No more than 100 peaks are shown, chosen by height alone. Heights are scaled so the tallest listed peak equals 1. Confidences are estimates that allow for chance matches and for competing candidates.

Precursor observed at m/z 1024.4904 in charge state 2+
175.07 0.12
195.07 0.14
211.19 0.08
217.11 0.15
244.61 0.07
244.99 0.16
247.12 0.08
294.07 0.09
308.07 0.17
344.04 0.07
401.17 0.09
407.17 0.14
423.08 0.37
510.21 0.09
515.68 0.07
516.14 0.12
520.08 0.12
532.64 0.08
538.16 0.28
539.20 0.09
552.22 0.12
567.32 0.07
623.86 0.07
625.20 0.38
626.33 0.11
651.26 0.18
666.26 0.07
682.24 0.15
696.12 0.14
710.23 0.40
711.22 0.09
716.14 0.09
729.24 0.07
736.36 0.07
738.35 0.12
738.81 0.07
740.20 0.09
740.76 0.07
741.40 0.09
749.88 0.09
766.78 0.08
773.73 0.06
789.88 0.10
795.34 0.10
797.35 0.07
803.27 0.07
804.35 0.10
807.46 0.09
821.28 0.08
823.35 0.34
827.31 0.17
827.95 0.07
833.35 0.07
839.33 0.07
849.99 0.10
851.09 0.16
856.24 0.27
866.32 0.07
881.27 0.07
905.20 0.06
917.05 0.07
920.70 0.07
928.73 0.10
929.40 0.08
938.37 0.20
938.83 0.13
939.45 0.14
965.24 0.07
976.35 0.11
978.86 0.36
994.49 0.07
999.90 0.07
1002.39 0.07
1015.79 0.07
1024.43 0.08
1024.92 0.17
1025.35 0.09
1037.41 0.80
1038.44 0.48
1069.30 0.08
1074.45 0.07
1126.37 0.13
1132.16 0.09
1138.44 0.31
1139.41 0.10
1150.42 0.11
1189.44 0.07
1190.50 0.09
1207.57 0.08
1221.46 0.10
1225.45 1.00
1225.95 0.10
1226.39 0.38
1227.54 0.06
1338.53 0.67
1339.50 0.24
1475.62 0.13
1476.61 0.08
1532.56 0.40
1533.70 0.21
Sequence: GDPFVGHLSTPISDSDFTR
Probability: 0.99
Precursor mass error: +0.8 ppm | Share of listed intensity explained: 53% | Cleavages seen: 13 of 18 | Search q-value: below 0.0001 | From protein: Photosystem I reaction center subunit XI (psaL, Q116L4) | Position in protein: 15-33 | Organism: Trichodesmium erythraeum | Neutral mass: 2046.966 Da
Ions assigned:
175.07  y1
423.08  y3
538.16  y4
625.20  y5
740.20  y6
827.31  y7
1037.41  y9
1138.44  y10
1225.45  y11
1338.53  y12
1475.62  y13
738.35  y13++
1532.56  y14
766.78  y14++
938.37  y17++
516.14  b5
710.23  b7
823.35  b8
1221.46  b12
520.08  y4-H2O
1207.57  y11-H2O
729.24  y13-H2O++
682.24  a7
795.34  a8
539.20  y4 isotope
626.33  y5 isotope
711.22  b7 isotope
1038.44  y9 isotope
1139.41  y10 isotope
1339.50  y12 isotope
1476.61  y13 isotope
1533.70  y14 isotope

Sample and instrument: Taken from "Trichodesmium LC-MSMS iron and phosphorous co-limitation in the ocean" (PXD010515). organism=Trichodesmium erythraeum IMS101. Protein cleavage by trypsin. Data acquired on Orbitrap Fusion. Fragments were measured at unit resolution, so match them within 0.5 m/z.